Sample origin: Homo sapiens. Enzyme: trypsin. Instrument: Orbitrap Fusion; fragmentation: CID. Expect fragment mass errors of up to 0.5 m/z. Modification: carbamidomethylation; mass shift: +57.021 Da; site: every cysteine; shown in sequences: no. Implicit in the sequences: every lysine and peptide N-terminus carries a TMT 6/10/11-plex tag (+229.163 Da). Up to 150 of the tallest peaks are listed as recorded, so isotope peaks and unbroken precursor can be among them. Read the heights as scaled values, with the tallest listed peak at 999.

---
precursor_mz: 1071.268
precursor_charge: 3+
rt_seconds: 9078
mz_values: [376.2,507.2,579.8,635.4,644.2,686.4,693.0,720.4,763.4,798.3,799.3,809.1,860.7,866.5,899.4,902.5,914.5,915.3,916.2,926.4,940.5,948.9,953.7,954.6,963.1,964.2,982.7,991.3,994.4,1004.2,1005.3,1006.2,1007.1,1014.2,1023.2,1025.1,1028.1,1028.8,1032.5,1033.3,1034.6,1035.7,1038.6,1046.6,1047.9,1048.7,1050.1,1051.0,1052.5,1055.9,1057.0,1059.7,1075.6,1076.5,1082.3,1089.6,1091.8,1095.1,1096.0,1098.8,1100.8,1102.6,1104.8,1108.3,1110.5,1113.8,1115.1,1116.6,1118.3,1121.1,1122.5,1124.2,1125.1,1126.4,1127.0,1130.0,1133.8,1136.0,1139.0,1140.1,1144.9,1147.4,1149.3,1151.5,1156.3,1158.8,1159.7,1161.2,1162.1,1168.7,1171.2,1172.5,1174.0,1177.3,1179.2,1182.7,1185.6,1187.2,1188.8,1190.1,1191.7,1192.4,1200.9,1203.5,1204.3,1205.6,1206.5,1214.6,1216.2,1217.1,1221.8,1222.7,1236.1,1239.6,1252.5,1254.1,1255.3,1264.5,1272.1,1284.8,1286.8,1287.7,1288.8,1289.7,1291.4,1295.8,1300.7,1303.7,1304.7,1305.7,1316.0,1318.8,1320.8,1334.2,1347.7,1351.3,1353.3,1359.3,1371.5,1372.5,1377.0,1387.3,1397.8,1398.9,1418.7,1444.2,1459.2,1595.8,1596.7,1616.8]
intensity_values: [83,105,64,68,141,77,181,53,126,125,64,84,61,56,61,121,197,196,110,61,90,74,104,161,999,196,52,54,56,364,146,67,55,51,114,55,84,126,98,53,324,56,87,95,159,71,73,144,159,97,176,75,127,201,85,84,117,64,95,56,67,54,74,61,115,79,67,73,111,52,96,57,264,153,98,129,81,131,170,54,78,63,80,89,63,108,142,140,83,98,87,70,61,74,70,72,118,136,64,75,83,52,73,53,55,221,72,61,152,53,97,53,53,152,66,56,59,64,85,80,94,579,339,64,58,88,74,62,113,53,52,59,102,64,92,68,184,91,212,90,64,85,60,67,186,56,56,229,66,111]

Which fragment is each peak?
| m/z | ion |
|---|---|
| 376.2 | y1 +K |
| 507.2 | y2 +M |
| 635.4 | y3 +Q |
| 763.4 | y4 +Q |
| 1076.5 | y7 +ISL |
| 1205.6 | y8 +E |
| 1304.7 | y9 +V |
| 1418.7 | y10 +N |
| 1616.8 | y12 +PT |
| 809.1 | y12^2+ |
| 914.5 | y14^2+ +PN |
| 963.1 | y15^2+ +P |
| 686.4 | b2 +VK |
| 579.8 | b6^2+ |
| 1287.7 | b7 +E |
| 693.0 | b8^2+ +P |
| 1595.8 | b10 +PN |
| 1004.2 | b14^2+ |
| 1125.1 | b16^2+ +EI |
| 1168.7 | b17^2+ +S |
| 1353.3 | b20^2+ +LQQ |
| 1159.7 | b17-H2O^2+ |
| 1216.2 | b18-H2O^2+ |
| 1206.5 | y8 M+1 |
| 1288.8 | b7 M+1 |
| 1305.7 | y9 M+1 |
| 1596.7 | b10 M+1 |

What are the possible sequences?
VKPVFEEPPNPTNVEISLQQMK - 99%

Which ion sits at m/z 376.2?
What appears at m/z 376.2 is y1, namely the last residue (K), charge 1+.

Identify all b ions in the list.
b2, b6, b7, b8, b10, b14, b16, b17 and b20.

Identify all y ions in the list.
y1, y2, y3, y4, y7, y8, y9, y10, y12, y14 and y15.

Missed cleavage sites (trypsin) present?
Missed cleavages: none.